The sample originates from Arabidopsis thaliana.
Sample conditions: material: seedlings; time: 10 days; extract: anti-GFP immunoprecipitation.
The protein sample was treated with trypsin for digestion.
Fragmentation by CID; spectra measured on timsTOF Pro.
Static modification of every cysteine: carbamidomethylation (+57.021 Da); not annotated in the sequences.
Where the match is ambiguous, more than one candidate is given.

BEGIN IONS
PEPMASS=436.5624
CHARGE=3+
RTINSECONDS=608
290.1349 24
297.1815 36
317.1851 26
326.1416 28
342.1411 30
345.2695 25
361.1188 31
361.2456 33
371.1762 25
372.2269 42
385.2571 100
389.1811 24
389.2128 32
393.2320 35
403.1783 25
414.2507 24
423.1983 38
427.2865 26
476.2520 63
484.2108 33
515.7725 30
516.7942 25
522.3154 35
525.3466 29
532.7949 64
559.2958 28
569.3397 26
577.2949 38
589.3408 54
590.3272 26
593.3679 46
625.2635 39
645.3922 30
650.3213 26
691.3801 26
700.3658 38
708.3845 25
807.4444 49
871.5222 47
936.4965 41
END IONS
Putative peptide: NEKEVDAHPIR
Match confidence: 0.75
Also possible: NEKEVDAHPLR (prob. 0.25)
Peak annotations for the leading candidate:
ion	m/z
y5(2+)	297.1815
y3	385.2571
VDAH internal	423.1983
b4-17	484.2108
y4	522.3154
y9(2+)	532.7949
y6	708.3845
y7	807.4444
y8	936.4965